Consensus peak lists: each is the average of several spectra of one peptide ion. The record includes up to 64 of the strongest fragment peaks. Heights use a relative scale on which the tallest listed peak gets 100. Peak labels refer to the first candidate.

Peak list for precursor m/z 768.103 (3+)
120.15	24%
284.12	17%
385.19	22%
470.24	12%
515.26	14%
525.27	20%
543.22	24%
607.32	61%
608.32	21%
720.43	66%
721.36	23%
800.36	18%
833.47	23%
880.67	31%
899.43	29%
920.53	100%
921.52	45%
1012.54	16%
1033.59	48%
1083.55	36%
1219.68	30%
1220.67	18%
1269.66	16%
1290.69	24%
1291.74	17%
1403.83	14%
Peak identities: 120.15 is imm(F) | 515.26 is a5 | 525.27 is b5-H2O | 543.22 is b5 | 607.32 is y5 | 608.32 is y5 13C | 720.43 is y6 | 721.36 is y6 13C | 800.36 is b7 | 833.47 is y7 | 880.67 is y15(2+) | 899.43 is b8 | 920.53 is y8 | 921.52 is y8 13C | 1012.54 is b9 | 1033.59 is y9 | 1083.55 is b10 | 1219.68 is y10 | 1220.67 is y10 13C | 1269.66 is b11 | 1290.69 is y11 | 1291.74 is y11 13C | 1403.83 is y12
Shortlist:
1. EKDGIWAVLAWLSIIAFKNK, 99%
Modified residues: none; Formula: C111H172N26O27; Calculated mass: 2301.2885 Da; Explained intensity: 93%

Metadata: Species sampled: Zea mays. The technique used to fragment the peptides was HCD. Fragments were measured at unit resolution, so match them within 0.5 m/z.